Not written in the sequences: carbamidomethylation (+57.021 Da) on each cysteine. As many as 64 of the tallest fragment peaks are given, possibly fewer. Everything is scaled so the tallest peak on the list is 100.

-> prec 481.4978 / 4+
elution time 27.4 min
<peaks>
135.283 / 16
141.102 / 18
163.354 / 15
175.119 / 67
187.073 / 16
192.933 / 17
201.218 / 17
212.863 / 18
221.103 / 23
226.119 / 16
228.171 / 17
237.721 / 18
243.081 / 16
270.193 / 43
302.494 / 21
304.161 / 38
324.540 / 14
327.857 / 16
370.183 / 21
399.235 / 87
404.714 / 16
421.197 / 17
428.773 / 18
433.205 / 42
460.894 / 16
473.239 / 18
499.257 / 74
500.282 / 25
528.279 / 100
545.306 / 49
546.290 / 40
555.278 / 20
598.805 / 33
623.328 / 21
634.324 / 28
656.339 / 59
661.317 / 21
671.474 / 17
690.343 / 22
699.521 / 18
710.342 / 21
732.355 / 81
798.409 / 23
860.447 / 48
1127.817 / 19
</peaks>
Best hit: RLEEQAAQHKADIEER
Match confidence: high
PTMs: none | Molecular formula: C79H131N27O29 | Error: +0.8 ppm | Matched intensity: 64% | Bond coverage: 14 of 15 | Residues whose order the peaks leave open: R1-L2
Explained peaks:
<peaks>
135.283 / 16 "?"
141.102 / 18 "?"
163.354 / 15 "?"
175.119 / 67 "y1"
187.073 / 16 "int(AD)"
192.933 / 17 "?"
201.218 / 17 "?"
212.863 / 18 "?"
221.103 / 23 "?"
226.119 / 16 "?"
228.171 / 17 "?"
237.721 / 18 "?"
243.081 / 16 "?"
270.193 / 43 "b2"
302.494 / 21 "?"
304.161 / 38 "y2"
324.540 / 14 "?"
327.857 / 16 "?"
370.183 / 21 "?"
399.235 / 87 "b3"
404.714 / 16 "?"
421.197 / 17 "?"
428.773 / 18 "?"
433.205 / 42 "y3"
460.894 / 16 "?"
473.239 / 18 "?"
499.257 / 74 "y8^2"
500.282 / 25 "a4"
528.279 / 100 "b4"
545.306 / 49 "?"
546.290 / 40 "y4"
555.278 / 20 "?"
598.805 / 33 "y10^2"
623.328 / 21 "b11-17^2"
634.324 / 28 "y11^2"
656.339 / 59 "b5"
661.317 / 21 "y5"
671.474 / 17 "?"
690.343 / 22 "?"
699.521 / 18 "?"
710.342 / 21 "b6-17"
732.355 / 81 "y6"
798.409 / 23 "b7"
860.447 / 48 "y7"
1127.817 / 19 "?"
</peaks>

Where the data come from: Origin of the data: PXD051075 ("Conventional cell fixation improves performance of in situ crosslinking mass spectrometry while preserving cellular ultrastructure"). The study's record names Escherichia coli and Homo sapiens. Sample details: strain: A549; material: cells; treatment: 4% formaldehyde fixation + 0.1% Triton X-100 permeabilization; dose: 1 mM labeling reagent; time: 30 min labeling; medium: Ham's F-12K with 10% FBS. Peptides were produced with trypsin as the protease. Spectra from Orbitrap Eclipse, fragmentation method HCD.